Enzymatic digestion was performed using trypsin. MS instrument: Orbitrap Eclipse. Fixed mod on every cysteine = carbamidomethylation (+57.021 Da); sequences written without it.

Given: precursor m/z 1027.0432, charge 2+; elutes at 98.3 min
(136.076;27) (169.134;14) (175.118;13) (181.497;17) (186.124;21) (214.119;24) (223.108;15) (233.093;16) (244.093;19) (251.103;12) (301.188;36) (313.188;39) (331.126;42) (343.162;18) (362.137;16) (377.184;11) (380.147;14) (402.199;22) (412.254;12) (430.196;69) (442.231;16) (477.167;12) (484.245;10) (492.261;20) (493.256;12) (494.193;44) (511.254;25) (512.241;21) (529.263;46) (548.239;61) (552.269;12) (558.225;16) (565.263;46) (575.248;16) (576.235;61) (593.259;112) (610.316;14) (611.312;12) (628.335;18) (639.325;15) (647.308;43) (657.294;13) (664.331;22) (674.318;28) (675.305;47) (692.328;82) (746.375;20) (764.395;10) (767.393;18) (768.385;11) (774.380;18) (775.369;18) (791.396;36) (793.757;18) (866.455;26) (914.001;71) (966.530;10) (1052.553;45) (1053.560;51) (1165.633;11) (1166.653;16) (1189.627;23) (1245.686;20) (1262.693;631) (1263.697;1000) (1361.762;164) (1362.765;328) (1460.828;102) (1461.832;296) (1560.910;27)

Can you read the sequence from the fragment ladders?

Since the precursor at m/z 1027.0432 has charge 2+, its neutral mass is 2052.072 Da.

y series read C-terminus first; origin at water plus a proton (19.018):
y1 175.118: +156.100 = R
y 492.261: +317.143 = a gap of unknown composition
y 639.325: +147.064 = F
y 767.393: +128.068 = Q
y 866.455: +99.062 = V
y 1052.553: +186.098 = a gap, perhaps W, or S + V
y 1165.633: +113.080 = L/I
y 1262.693: +97.060 = P
y 1361.762: +99.069 = V
y 1460.828: +99.066 = V
Beyond the last y ion, up to the whole peptide (MH+): 592.25 = a gap of unknown composition

The b-ion series, read from the N-terminus, with a start of 1.007 (one proton):
b2 251.103: +250.096 = a gap, perhaps S + Y
b3 380.147: +129.044 = E
b4 494.193: +114.046 = N
b5 593.259: +99.066 = V
b6 692.328: +99.069 = V
b7 791.396: +99.068 = V

Putting the steps together: [250.096 Da]ENVVVPL[186.098 Da]VQF[317.143 Da]R. This is not a full sequence. L is written for L/I.

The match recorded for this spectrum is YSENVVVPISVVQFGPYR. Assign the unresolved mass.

Gap 250.096 -> YS (250.095)
Gap 186.098 -> SV (186.100)
Gap 317.143 -> GPY (317.138)
Its calculated mass is 2052.068 Da, and the precursor gives 2052.072.

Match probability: 99%
Peak assignments: 136.076 [imm Y]; 175.118 [y1+]; 223.108 [a2+]; 233.093 [b2-H2O+]; 251.103 [b2+]; 313.188 [int. NVV]; 331.126 [int. SEN]; 343.162 [int. ENV]; 362.137 [b3-H2O+]; 380.147 [b3+]; 412.254 [int. NVVV]; 430.196 [int. SENV]; 442.231 [int. ENVV]; 477.167 [b4-NH3+]; 492.261 [y4+]; 494.193 [b4+]; 565.263 [a5+]; 575.248 [b5-H2O+]; 576.235 [b5-NH3+]; 593.259 [b5+]; 639.325 [y5+]; 664.331 [a6+]; 674.318 [b6-H2O+]; 675.305 [b6-NH3+]; 692.328 [b6+]; 767.393 [y6+]; 791.396 [b7+]; 866.455 [y7+]; 1052.553 [y9+]; 1053.560 [y9+ isotope]; 1165.633 [y10+]; 1262.693 [y11+]; 1361.762 [y12+]; 1460.828 [y13+]